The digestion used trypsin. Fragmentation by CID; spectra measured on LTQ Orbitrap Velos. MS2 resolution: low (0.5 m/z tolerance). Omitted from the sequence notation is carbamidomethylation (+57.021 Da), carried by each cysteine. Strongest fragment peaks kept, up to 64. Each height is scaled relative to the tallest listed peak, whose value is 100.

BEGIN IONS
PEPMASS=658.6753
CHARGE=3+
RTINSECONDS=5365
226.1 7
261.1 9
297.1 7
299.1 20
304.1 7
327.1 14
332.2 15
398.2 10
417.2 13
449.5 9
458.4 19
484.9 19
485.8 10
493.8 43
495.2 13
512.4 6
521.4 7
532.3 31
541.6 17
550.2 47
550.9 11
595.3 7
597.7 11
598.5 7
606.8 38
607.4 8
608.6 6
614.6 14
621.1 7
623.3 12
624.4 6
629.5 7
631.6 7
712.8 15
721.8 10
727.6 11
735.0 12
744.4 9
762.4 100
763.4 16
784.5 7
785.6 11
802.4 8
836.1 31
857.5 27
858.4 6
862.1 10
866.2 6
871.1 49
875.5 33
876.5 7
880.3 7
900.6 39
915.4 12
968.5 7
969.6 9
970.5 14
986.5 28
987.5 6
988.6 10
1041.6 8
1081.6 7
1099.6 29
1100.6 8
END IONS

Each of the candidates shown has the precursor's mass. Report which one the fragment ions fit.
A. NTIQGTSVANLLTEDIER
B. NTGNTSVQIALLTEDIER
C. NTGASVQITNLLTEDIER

Result: B, NTGNTSVQIALLTEDIER. b and y ions with a match: 10 for A, 12 for B and 10 for C.

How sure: 0.99
Peak assignments: 304.1 y2 | 417.2 y3 | 458.4 b9++ | 484.9 b10-H2O++ | 493.8 b10++ | 521.4 y9-H2O++ | 532.3 y4 | 550.2 b11++ | 606.8 b12++ | 721.8 b14++ | 735.0 y13-H2O++ | 762.4 y6 | 763.4 y6 isotope | 785.6 y14-H2O++ | 802.4 b8 | 836.1 b16++ | 857.5 y7-H2O | 871.1 y16-H2O++ | 875.5 y7 | 876.5 y7 isotope | 900.6 b17++ | 915.4 b9 | 968.5 b10-H2O | 970.5 y8-H2O | 986.5 b10 | 987.5 b10 isotope | 988.6 y8 | 1041.6 y9-H2O | 1081.6 b11-H2O | 1099.6 b11 | 1100.6 b11 isotope